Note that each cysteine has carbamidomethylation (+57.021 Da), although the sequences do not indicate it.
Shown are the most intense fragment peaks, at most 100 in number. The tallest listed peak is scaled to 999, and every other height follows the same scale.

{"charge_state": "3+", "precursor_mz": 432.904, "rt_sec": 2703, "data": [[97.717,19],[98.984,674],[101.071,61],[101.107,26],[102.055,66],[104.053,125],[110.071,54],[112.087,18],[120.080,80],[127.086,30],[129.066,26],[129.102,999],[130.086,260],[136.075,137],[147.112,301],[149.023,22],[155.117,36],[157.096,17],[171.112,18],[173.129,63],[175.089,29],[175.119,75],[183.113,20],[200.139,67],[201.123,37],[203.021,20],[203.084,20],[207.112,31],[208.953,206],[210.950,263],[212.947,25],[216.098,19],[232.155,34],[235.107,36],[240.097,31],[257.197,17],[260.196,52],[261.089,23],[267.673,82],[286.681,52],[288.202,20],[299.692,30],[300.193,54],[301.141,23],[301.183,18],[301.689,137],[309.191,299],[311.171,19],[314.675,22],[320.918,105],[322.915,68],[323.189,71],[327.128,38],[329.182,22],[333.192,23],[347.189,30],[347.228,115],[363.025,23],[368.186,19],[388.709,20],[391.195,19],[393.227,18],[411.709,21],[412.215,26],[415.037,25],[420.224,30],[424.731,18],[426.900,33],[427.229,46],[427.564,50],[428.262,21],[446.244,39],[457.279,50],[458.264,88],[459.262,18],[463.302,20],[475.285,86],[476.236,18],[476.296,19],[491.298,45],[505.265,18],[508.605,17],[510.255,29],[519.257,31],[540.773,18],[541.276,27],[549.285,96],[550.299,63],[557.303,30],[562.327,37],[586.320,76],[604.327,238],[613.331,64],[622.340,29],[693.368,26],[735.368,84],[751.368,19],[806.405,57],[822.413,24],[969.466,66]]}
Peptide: AKKYAMEQSIK
Confidence: 99%
Neutral mass: 1295.690 Da
Order not fixed by the main ion series: none
Explained peaks:
m/z 101.07: Imm-Q
m/z 101.11: Imm-K
m/z 102.06: Imm-E
m/z 104.05: Imm-M
m/z 129.10: y1-H2O
m/z 130.09: y1-NH3
m/z 136.08: Imm-Y
m/z 147.11: y1
m/z 183.11: b2-NH3
m/z 200.14: b2
m/z 260.20: y2
m/z 311.17: int(QSI-H2O)
m/z 329.18: int(QSI)
m/z 347.19: b6++
m/z 347.23: y3
m/z 368.19: y6++
m/z 411.71: b7++
m/z 426.90: precursor-H2O+++
m/z 427.23: precursor-NH3+++
m/z 427.56: precursor-NH3+++ 13C
m/z 457.28: y4-H2O
m/z 458.26: y4-NH3
m/z 463.30: a4
m/z 475.29: y4
m/z 476.24: y8-H2O++
m/z 491.30: b4
m/z 510.26: b9-H2O++
m/z 519.26: b9++
m/z 540.77: y9-NH3++
m/z 549.29: y9++
m/z 562.33: b5
m/z 586.32: y5-H2O
m/z 604.33: y5
m/z 613.33: y10++
m/z 693.37: b6
m/z 735.37: y6
m/z 806.41: y7
m/z 822.41: b7
m/z 969.47: y8

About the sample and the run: Organisms in this study: Homo sapiens and Mus musculus. Digestion of the proteins employed trypsin. Instrument = Q Exactive.